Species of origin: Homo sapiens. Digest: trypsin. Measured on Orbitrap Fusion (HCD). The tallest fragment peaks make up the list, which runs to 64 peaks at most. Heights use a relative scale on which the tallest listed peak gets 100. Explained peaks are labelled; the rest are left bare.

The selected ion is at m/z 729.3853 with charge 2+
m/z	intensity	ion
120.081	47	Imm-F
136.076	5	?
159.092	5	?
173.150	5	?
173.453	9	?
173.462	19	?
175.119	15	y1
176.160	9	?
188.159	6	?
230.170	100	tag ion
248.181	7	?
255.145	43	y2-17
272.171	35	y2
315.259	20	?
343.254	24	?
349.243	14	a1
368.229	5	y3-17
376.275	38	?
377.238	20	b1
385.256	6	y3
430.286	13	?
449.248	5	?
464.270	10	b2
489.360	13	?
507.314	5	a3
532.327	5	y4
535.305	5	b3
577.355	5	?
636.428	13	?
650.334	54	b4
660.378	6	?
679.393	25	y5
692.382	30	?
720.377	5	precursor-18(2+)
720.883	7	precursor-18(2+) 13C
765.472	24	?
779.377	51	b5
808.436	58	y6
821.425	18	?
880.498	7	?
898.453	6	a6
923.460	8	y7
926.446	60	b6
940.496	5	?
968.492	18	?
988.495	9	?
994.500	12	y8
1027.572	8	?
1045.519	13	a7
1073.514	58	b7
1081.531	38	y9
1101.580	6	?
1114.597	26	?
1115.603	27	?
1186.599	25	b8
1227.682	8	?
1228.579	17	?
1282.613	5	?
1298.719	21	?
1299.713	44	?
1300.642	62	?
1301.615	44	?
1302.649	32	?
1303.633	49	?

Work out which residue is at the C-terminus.
Arginine (R)

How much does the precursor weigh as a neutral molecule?
From (m/z − 1.00728) × 2 we get 1456.756 Da.

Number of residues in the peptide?
It has 10 residues.

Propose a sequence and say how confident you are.
(+229.16)-FSADEFFIPR (0.99)
Probably co-isolated: (+229.16)-ISFDEFIK(+229.16), 2+, precursor 728.93. Ions: y1 376.28, b2 430.29, y2 489.36, b3 577.36, y3 636.43, b4 692.38, y4 765.47, b5 821.43, y5 880.50, b6 968.49, y6 1027.57, y7 1114.60